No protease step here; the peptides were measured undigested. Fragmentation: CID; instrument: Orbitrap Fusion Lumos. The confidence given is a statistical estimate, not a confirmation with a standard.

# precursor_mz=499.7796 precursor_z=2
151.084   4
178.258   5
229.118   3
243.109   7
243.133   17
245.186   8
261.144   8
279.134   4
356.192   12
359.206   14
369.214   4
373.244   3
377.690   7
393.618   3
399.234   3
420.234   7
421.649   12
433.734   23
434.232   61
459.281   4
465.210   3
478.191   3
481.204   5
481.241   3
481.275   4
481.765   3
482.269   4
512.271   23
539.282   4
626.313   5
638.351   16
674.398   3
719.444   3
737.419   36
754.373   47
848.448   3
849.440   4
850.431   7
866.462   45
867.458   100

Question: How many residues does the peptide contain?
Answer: Peptide length = 9 residues.

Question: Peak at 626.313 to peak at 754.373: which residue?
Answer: Observed difference: 128.060. Matching residue: glutamine (Q). Residue mass: 128.059.

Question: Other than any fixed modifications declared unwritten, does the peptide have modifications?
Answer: No.

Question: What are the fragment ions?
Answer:
ion	m/z
y2 +LL	245.19
y3 +Q	373.24
b5	512.27
b6 +N	626.31
b7 +Q	754.37
b8 +L	867.46
b8-H2O	849.44
b8-NH3	850.43
int NQL	356.19

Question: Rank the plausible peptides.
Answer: LPDSVNQLL (confidence 0.98)

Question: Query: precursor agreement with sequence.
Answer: The deviation from the calculated m/z of 499.7795 is +0.2 ppm.

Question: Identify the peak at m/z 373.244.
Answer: m/z 373.244 is assigned as y3, that is, the last 3 residues (QLL), charge 1+.

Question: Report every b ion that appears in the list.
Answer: b5, b6, b7 and b8.

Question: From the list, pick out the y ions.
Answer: y2 and y3.